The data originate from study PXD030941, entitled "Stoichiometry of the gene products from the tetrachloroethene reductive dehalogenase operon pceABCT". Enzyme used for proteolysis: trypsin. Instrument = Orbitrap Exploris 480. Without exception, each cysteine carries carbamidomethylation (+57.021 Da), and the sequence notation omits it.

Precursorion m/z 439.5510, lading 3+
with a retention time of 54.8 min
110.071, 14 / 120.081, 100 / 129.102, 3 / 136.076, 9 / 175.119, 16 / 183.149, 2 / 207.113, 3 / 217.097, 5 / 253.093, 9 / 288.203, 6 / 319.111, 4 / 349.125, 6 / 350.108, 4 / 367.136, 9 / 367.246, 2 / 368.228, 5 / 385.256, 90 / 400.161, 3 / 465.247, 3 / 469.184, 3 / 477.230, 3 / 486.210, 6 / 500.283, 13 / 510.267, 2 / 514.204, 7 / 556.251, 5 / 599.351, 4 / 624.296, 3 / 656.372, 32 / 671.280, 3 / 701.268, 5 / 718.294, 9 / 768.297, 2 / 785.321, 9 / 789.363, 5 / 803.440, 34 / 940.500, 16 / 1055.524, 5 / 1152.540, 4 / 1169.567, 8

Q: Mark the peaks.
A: 175.119 y1 +R; 288.203 y2 +I; 385.256 y3 +P; 500.283 y4 +D; 599.351 y5 +V; 656.372 y6 +G; 803.440 y7 +F; 940.500 y8 +H; 1055.524 y9 +D; 1169.567 y10 +N; 514.204 b4; 718.294 b6 +FG; 367.246 y3-H2O; 368.228 y3-NH3; 1152.540 y10-NH3; 701.268 b6-NH3; 486.210 a4; 253.093 DH internal; 367.136 NDH internal; 400.161 DHF internal; 110.071 imm(H); 120.081 imm(F)

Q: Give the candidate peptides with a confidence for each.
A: FNDHFGVDPIR [very high, 99%]

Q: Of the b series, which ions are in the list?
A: b4 and b6.